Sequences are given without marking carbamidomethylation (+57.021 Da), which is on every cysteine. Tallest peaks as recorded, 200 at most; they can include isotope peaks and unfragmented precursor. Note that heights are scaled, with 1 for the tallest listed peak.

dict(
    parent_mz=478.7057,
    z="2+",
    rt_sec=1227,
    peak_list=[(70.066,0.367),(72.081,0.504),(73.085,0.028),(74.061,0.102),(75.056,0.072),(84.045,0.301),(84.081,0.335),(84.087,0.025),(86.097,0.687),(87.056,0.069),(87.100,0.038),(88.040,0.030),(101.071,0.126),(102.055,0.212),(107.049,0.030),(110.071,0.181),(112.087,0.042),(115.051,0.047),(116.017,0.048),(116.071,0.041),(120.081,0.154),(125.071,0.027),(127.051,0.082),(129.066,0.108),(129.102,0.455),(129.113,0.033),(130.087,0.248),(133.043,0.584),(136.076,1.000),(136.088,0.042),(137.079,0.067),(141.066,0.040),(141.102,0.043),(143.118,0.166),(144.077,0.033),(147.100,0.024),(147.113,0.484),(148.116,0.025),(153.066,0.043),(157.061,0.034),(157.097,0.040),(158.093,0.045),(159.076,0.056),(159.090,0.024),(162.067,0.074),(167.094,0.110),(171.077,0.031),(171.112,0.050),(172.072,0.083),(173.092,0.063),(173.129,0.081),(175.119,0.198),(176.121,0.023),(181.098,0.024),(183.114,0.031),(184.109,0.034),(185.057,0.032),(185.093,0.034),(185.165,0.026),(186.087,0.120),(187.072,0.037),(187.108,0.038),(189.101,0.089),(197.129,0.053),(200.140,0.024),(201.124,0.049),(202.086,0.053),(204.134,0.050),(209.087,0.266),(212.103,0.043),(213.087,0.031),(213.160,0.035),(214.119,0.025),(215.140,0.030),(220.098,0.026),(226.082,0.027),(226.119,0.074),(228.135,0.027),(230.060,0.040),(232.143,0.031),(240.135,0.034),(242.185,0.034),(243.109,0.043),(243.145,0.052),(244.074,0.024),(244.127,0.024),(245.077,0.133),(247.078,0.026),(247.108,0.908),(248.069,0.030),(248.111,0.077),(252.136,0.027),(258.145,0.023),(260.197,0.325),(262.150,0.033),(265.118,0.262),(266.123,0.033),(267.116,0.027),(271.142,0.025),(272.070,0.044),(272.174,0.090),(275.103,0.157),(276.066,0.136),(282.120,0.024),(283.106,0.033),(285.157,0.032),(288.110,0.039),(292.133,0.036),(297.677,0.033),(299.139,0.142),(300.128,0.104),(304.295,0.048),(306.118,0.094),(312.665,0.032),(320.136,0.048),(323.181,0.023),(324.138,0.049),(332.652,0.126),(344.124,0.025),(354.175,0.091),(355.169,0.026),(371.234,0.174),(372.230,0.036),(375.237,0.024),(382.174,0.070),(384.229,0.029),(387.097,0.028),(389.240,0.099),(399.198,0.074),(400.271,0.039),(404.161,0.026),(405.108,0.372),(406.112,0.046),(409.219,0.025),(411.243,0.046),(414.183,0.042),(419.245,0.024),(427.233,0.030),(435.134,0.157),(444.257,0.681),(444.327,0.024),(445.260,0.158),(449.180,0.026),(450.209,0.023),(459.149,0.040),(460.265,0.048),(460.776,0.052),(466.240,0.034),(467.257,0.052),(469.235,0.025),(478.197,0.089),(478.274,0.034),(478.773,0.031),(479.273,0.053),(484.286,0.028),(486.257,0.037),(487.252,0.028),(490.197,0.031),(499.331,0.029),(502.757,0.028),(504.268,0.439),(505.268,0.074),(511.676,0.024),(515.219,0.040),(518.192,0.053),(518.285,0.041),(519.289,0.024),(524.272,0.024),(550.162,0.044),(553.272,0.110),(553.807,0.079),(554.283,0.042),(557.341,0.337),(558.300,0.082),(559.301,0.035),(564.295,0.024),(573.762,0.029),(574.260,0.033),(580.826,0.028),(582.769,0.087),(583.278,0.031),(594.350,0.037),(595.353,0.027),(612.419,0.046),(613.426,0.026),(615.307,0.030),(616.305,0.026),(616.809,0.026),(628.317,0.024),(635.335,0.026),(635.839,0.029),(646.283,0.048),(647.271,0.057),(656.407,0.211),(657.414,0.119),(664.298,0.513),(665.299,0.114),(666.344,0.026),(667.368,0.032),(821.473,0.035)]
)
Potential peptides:
1) EYCDEIK	0.99
Intensity explained: 40%
Backbone bonds with an ion: 6 of 6
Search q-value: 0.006
Species: Toxoplasma gondii
Assignments:
147.113  y1
260.197  y2
389.240  y3
504.268  y4
664.298  y5
332.652  y5^2
414.183  y6^2
129.102  y1-H2O
130.087  y1-NH3
242.185  y2-H2O
486.257  y4-H2O
646.283  y5-H2O
647.271  y5-NH3
324.138  y5-NH3^2
275.103  b2-H2O
435.134  b3-H2O
550.162  b4-H2O
102.055  a1
265.118  a2
387.097  internal-CDE-H2O
405.108  internal-CDE
518.192  internal-CDEI
84.045  imm. E-H2O
84.081  imm. K-NH3
86.097  imm. L/I
88.040  imm. D
133.043  imm. C(cam)
136.076  imm. Y
87.100  imm. L/I M+1
137.079  imm. Y M+1
148.116  y1 M+1
266.123  a2 M+1
406.112  internal-CDE M+1
505.268  y4 M+1
665.299  y5 M+1

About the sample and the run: Sample: Toxoplasma gondii GT1. Tachyzoite lysates immunoprecipitated with anti-HA (Protein A beads); inputs urea/trypsin digested, IPs digested with iST kit (Trypsin/LysC); nanoLC C18 90 min gradient on Q Exactive HF, DDA top20 HCD. Recorded for this sample: material: tachyzoites. Proteins were proteolysed with trypsin.